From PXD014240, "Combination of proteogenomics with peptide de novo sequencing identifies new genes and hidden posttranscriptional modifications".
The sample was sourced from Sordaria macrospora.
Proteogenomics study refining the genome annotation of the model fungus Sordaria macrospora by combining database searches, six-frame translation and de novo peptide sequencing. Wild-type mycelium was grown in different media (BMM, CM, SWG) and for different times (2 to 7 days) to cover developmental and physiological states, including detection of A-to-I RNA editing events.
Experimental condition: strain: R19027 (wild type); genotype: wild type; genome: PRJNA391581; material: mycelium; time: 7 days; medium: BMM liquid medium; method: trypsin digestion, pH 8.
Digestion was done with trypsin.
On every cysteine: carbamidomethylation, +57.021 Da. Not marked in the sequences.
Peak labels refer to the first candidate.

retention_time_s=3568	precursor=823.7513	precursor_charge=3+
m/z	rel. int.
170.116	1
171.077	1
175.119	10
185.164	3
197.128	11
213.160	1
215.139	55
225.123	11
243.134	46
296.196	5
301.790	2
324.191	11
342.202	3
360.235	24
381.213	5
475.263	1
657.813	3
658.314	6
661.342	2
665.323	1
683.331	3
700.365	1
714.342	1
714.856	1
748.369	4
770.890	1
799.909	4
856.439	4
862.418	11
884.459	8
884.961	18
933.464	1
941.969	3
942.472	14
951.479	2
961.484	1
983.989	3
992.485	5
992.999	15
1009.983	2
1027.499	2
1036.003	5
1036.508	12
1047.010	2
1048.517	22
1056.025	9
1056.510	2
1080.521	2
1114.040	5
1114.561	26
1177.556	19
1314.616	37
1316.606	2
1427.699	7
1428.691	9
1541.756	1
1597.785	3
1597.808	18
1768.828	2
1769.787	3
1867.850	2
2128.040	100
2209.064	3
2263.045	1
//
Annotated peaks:
- 175.119: y(1)
- 185.164: internal-LV-CO
- 213.160: internal-LV
- 215.139: a(2)
- 225.123: b(2)-H2O
- 243.134: b(2)
- 324.191: b(3)-H2O
- 342.202: b(3)
- 360.235: y(3)
- 381.213: b(4)-H2O
- 475.263: y(4)
- 657.813: y(11)(2+)
- 661.342: y(5)
- 748.369: y(6)
- 770.890: y(13)(2+)
- 862.418: y(7)
- 884.459: y(16)(2+)
- 933.464: y(17)-NH3(2+)
- 941.969: y(17)(2+)
- 961.484: y(8)
- 983.989: y(18)-NH3(2+)
- 1027.499: y(19)-NH3(2+)
- 1036.003: y(19)(2+)
- 1048.517: y(9)
- 1177.556: y(10)
- 1314.616: y(11)
- 1427.699: y(12)
- 1428.691: y(12) iso1
- 1597.808: y(14)
- 2128.040: y(20)
Matches:
- ELVGSTDGLGLIHESVNSWDGKR (high, 99%)
Mods: none
Formula: C106H169N31O37
Calculated mass: 2468.2296 Da
Precursor mass error: +1.0 ppm
Intensity explained: 71%
Cleavages seen: 18 of 22
Source protein: Glycoside hydrolase family 125 protein (SMACR_07631, A0A8S8ZT88)
Location: 505-527
Observed mass: 2468.232 Da
Order taken from the database: E1-L2, S5-T6, G8-L9, G21-K22